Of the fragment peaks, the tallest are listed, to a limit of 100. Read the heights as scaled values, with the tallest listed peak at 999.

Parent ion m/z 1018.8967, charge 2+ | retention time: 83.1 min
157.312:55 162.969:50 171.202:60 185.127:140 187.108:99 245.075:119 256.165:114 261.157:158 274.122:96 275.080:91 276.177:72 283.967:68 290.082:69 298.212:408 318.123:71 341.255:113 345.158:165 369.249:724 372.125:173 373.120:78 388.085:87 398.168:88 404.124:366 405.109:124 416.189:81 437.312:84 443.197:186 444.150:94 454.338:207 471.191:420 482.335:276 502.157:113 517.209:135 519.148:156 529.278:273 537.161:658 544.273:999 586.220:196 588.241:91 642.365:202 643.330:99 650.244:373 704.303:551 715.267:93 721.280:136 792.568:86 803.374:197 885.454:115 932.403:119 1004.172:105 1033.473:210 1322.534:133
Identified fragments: 261.157 y2 | 372.125 b3 | 398.168 internal-PGEN | 405.109 internal-DEC(cam) | 443.197 a4 | 471.191 b4 | 544.273 y5 | 586.220 b5 | 704.303 y6 | 715.267 b6 | 803.374 y7 | 932.403 y8 | 1033.473 y9 | 1322.534 y11
Assignment: C(pyrocam)LDVDEC(cam)ETEVC(cam)PGENK
Estimated confidence: leaning, 70%

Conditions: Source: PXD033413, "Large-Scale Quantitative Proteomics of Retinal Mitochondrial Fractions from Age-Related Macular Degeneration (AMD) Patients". Taxonomy: Homo sapiens. Sample details: material: retinal pigment epithelium, organelle-enriched fraction; clinical group: no AMD (Minnesota Grading System stage 1). Enzyme used for proteolysis: trypsin. Tandem mass spectra were obtained on Orbitrap Fusion Lumos.